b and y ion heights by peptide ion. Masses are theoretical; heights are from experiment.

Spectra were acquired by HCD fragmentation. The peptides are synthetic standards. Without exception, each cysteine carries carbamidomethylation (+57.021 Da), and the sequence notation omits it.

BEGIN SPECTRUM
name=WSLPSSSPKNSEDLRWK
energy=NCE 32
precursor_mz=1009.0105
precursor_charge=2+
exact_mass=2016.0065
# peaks
1630.818 0.31 = y14
1533.766 0.07 = y13
1446.734 0.05 = y12
1415.644 0.10 = b13
1359.702 0.10 = y11
1300.617 0.02 = b12
1272.670 0.31 = y10
1175.617 0.02 = y9
1171.574 0.02 = b11
1084.542 0.02 = b10
1047.522 0.08 = y8
935.958 0.02 = b16^2+
933.479 0.06 = y7
915.971 0.09 = y16^2+
872.455 0.21 = y15^2+
846.447 0.02 = y6
842.918 0.03 = b15^2+
815.913 1.00 = y14^2+
767.386 0.03 = y13^2+
723.870 0.05 = y12^2+
717.404 0.05 = y5
680.354 0.03 = y11^2+
636.838 0.08 = y10^2+
602.377 0.42 = y4
489.293 0.04 = y3
387.203 0.03 = b3
333.192 0.02 = y2
274.119 0.14 = b2
END SPECTRUM

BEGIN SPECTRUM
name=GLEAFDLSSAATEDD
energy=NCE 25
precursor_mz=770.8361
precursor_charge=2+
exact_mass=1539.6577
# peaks
833.404 0.23 = b8
795.300 0.45 = y8
746.372 0.49 = b7
633.288 0.24 = b6
550.199 0.43 = y5
479.162 0.54 = y4
378.114 0.33 = y3
371.193 0.42 = b4
300.155 0.37 = b3
249.072 1.00 = y2
171.113 0.44 = b2
134.045 0.42 = y1
END SPECTRUM

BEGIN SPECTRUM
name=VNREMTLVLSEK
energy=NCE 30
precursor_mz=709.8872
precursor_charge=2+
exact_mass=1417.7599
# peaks
1272.662 0.42 = b11
1143.619 0.32 = b10
1056.587 0.66 = b9
1049.555 0.09 = y9
943.503 1.00 = b8
920.512 0.03 = y8
844.435 0.52 = b7
789.472 0.05 = y7
731.350 0.11 = b6
630.303 0.04 = b5
603.332 0.03 = y10^2+
575.340 0.18 = y5
528.797 0.10 = b9^2+
525.281 0.14 = y9^2+
476.271 0.54 = y4
472.255 0.15 = b8^2+
422.721 0.14 = b7^2+
370.220 0.04 = b3
363.187 0.75 = y3
276.155 0.28 = y2
214.119 0.02 = b2
147.113 0.65 = y1
END SPECTRUM

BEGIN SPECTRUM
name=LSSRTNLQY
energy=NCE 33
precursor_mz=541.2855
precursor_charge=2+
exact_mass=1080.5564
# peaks
968.480 0.25 = y8
900.490 0.51 = b8
881.448 0.21 = y7
772.431 0.89 = b7
659.347 1.00 = b6
545.304 0.04 = b5
450.749 0.03 = b8^2+
444.257 0.08 = b4
386.719 0.13 = b7^2+
330.177 0.14 = b6^2+
310.140 0.09 = y2
201.123 0.18 = b2
182.081 0.48 = y1
END SPECTRUM

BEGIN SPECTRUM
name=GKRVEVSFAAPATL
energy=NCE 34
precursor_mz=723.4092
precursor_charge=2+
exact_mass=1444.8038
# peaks
1213.669 0.08 = b12
1142.632 0.01 = b11
1045.579 1.00 = b10
974.542 0.33 = b9
903.505 0.08 = b8
756.436 0.03 = b7
669.404 0.06 = b6
657.862 0.01 = b13^2+
607.338 0.04 = b12^2+
571.819 0.11 = b11^2+
570.336 0.08 = b5
523.293 0.15 = b10^2+
487.775 0.13 = b9^2+
472.277 0.08 = y5
452.256 0.05 = b8^2+
441.293 0.01 = b4
401.239 0.58 = y4
378.722 0.01 = b7^2+
342.225 0.03 = b3
304.187 0.05 = y3
233.150 0.57 = y2
186.124 0.03 = b2
132.102 0.06 = y1
END SPECTRUM